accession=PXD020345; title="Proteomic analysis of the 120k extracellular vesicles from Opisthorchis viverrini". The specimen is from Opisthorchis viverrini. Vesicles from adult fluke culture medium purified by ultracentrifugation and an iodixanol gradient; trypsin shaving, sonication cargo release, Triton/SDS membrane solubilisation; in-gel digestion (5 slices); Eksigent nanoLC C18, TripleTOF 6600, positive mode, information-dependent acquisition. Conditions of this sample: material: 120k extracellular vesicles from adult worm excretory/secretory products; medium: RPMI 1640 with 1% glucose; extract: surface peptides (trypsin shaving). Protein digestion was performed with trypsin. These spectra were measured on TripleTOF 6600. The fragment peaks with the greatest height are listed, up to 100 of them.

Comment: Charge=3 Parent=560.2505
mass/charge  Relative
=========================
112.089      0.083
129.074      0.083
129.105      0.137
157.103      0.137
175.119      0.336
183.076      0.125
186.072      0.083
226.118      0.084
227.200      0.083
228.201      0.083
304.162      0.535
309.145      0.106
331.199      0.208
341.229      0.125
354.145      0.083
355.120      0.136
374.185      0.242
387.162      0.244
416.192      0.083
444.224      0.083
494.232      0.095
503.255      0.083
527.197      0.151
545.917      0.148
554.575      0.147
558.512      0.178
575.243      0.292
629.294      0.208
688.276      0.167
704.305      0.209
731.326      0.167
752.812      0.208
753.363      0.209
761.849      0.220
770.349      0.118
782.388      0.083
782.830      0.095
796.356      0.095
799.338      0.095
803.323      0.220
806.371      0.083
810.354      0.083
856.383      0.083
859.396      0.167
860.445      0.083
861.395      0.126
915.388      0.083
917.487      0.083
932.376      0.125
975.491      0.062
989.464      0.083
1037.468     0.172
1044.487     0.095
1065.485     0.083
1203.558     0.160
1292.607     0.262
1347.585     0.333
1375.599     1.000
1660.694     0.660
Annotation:
* 175.119 = y1
* 304.162 = y2
* 374.185 = y6^2
* 387.162 = b3
* 554.575 = parent-NH3^3
* 575.243 = b5
* 629.294 = y5-NH3
* 704.305 = y12^2
* 752.812 = b13^2
* 803.323 = b7
* 859.396 = y7-NH3
* 932.376 = b8
* 989.464 = y8-H2O
* 1292.607 = y11
* 1347.585 = a12
* 1375.599 = b12
Putative peptide: RDDSTPMETGREER - 99%
Molecular formula: C64H107N23O28S; Error: -4.8 ppm; Explained intensity: 46%; Organism: Opisthorchis viverrini; Order not fixed by the main ion series: R1-D2, S4-T5, P6-M7, T9-E12